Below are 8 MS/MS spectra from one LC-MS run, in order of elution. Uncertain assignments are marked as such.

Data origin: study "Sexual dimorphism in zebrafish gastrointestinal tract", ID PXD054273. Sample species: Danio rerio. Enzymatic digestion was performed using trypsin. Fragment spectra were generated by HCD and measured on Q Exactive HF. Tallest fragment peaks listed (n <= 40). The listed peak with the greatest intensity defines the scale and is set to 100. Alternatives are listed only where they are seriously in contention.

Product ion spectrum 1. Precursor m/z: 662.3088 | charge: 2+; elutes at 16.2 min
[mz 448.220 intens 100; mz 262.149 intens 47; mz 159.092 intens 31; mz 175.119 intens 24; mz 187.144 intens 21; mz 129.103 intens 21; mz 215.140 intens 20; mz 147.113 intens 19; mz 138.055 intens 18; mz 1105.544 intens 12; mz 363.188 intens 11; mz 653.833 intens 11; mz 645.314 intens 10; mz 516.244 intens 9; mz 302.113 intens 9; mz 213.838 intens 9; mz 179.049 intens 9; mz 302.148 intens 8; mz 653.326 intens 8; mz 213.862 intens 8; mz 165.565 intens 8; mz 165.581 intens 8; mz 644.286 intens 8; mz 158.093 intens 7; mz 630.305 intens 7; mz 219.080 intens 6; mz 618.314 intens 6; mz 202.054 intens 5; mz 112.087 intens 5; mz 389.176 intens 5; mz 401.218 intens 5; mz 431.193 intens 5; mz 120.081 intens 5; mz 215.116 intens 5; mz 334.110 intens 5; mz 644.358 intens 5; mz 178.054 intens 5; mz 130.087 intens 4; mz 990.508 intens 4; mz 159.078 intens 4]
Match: AM[+15.9949]DSSGGIIEAEK
Confidence: 70%
Close rivals: another sequence or form (30%)
Peak identities:
129.10 y1-H2O
130.09 y1-NH3
147.11 y1
219.08 b2
334.11 b3
990.51 y10
1105.54 y11

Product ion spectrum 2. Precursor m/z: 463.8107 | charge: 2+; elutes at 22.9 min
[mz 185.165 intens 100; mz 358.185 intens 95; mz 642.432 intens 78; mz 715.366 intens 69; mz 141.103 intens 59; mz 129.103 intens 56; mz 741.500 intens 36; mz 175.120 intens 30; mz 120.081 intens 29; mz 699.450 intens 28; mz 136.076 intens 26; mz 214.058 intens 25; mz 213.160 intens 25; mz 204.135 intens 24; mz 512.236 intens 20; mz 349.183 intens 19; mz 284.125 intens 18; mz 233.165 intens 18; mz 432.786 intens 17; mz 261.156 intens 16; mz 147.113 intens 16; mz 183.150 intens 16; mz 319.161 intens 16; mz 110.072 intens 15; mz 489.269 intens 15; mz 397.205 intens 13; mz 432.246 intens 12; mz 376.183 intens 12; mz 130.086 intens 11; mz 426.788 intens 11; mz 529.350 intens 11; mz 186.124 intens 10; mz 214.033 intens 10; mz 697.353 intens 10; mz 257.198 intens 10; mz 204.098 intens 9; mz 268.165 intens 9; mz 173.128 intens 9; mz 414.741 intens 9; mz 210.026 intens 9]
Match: KVLGQILR
Confidence: 60%
Close rivals: another sequence or form (40%)
Peak identities:
175.12 y1
529.35 y4
699.45 y6

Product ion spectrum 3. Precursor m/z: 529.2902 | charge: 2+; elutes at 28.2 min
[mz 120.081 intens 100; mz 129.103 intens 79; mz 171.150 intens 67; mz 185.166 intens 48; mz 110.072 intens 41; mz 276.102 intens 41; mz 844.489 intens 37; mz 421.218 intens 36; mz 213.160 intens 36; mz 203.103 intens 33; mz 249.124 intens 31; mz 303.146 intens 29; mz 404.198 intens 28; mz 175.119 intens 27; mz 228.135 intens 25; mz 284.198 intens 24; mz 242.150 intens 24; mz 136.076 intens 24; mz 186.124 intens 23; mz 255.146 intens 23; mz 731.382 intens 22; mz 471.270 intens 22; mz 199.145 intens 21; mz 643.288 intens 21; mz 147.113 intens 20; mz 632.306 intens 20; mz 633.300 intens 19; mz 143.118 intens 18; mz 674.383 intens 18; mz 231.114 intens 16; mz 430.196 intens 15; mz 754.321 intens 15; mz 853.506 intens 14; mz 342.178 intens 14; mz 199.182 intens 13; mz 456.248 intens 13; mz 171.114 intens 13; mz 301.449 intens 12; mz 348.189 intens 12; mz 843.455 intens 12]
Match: VVQVDIKPC[+57.0215]
Confidence: 99%
Matched intensity: 22%; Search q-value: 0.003; Order taken from the database: D5-I6, P8-C9
Peak identities:
171.15 a2
199.15 b2
276.10 y2
404.20 y3
421.22 y7-H2O^2
456.25 int(QVDI)
632.31 y5
731.38 y6

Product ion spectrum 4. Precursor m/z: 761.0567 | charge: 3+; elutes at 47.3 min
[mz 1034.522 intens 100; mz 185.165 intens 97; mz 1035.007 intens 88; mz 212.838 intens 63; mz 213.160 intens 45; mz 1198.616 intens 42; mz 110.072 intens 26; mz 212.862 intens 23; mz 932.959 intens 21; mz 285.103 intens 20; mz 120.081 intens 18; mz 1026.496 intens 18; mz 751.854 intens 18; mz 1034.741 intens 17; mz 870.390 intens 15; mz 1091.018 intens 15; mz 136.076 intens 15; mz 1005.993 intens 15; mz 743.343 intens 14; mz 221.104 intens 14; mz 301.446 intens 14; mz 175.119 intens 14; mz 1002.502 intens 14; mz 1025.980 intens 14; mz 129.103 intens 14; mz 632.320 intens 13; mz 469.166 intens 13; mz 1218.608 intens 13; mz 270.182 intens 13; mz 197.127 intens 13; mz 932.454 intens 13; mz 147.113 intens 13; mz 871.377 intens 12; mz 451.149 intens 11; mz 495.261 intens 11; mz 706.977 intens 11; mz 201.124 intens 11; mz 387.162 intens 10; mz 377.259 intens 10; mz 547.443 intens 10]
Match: VLGFNSQAHQPVEQIHSNFK with an M+1 precursor
Confidence: 90%
Matched intensity: 52%; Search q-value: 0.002; From protein: Leukocyte elastase inhibitor (serpinb1l1, F1R9A9); Species: Danio rerio; Order taken from the database: V1-L2, N5-Q10, P11-V12, E13-I15, S17-F19
Peak identities:
110.07 imm(H)
120.08 imm(F)
129.10 y1-H2O
147.11 y1
185.17 a2
197.13 int(PV)
213.16 b2
270.18 b3
495.26 y4
632.32 y5
932.45 y16^2
932.96 y16^2 isotope
1002.50 y8
1005.99 y17^2
1025.98 y18-NH3^2
1034.52 y18^2
1198.62 y10

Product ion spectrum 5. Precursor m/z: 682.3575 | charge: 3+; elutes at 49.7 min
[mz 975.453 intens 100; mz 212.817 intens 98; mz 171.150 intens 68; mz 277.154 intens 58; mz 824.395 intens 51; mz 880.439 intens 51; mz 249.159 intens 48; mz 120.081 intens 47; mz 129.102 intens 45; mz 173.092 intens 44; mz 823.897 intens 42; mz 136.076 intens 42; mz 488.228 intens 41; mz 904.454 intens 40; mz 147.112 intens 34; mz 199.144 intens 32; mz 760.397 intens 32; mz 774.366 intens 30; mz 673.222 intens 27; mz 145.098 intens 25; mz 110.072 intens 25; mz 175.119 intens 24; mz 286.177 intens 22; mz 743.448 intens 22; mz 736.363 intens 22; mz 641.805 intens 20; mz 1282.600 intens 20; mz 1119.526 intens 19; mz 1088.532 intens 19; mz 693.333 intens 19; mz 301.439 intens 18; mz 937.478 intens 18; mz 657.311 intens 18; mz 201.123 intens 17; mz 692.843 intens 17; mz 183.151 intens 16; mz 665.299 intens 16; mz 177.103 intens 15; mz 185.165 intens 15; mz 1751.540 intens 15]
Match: TALIVYAH[+57.0215]QSPASFNAAAR
Confidence: 70%
Close rivals: another sequence or form (30%)
Peak identities:
110.07 imm(H)
120.08 imm(F)
136.08 imm(Y)
145.10 a2
173.09 b2
175.12 y1
286.18 b3
657.31 y12^2
692.84 y13^2
736.36 y7
774.37 y14^2
823.90 y15^2
824.40 y15^2 isotope
880.44 y16^2
904.45 y9
1119.53 y11

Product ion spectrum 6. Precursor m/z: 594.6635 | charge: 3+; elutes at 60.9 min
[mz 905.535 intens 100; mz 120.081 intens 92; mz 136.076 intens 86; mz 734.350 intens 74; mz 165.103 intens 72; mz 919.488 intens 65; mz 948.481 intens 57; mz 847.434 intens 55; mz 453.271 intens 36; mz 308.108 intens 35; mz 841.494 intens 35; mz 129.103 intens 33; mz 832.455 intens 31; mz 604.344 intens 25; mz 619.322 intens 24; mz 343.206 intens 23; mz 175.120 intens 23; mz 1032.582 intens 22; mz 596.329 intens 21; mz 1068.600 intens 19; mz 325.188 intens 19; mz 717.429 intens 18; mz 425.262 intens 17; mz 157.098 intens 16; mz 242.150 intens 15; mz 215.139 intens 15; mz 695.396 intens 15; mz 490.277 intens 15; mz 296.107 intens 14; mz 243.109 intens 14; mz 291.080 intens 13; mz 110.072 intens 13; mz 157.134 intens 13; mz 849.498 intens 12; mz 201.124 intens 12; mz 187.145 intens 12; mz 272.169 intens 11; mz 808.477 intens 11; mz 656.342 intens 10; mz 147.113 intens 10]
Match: no confident match

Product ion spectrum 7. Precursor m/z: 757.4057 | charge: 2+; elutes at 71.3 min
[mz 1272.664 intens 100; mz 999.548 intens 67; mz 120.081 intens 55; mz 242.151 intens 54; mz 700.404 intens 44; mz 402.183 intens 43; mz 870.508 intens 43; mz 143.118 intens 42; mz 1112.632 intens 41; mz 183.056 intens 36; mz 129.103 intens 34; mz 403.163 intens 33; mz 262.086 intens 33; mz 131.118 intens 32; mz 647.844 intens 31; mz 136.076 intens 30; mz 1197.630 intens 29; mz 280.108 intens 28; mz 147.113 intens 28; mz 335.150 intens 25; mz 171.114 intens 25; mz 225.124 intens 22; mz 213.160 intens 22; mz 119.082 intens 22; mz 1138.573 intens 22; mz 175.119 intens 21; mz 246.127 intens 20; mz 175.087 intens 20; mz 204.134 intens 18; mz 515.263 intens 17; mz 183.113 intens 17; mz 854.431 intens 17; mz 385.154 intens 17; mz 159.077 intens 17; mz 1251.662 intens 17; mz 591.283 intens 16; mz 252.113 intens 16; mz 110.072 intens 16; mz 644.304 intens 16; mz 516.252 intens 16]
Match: no reliable match

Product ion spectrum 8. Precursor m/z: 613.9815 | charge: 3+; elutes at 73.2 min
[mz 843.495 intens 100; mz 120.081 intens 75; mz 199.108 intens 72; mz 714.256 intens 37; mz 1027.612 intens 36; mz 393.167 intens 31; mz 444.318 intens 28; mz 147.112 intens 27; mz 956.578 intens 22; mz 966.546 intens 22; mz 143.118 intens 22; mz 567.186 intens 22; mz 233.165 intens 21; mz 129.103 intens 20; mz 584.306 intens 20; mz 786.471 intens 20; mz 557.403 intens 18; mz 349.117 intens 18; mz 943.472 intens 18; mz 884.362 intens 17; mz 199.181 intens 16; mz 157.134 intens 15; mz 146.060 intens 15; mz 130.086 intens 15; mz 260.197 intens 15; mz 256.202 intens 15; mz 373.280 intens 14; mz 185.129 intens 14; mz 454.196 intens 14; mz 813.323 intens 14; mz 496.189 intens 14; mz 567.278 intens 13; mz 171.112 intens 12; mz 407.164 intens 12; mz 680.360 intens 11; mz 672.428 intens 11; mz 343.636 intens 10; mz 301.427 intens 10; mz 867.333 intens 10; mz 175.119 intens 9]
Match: W[+31.9898]NSM[+15.9949]FVALGNDIALIK
Confidence: 85%
Close rivals: another sequence or form (15%)
Matched intensity: 66%; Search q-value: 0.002; From protein: Elastase 3 like isoform X1 (ela3l, A0A8M9QDY3); Species: Danio rerio; Order taken from the database: W1-M4
Peak identities:
120.08 imm(F)
129.10 y1-H2O
130.09 y1-NH3
143.12 int(VA-CO)
147.11 y1
157.13 int(AL-CO)
171.11 int(VA)
185.13 int(AL)
260.20 y2
349.12 int(NSM[+15.9949])
373.28 y3
444.32 y4
496.19 int(NSM[+15.9949]F)
557.40 y5
567.19 b4
672.43 y6
714.26 b5
786.47 y7
813.32 b6
843.50 y8
867.33 b7-NH3
884.36 b7
956.58 y9
1027.61 y10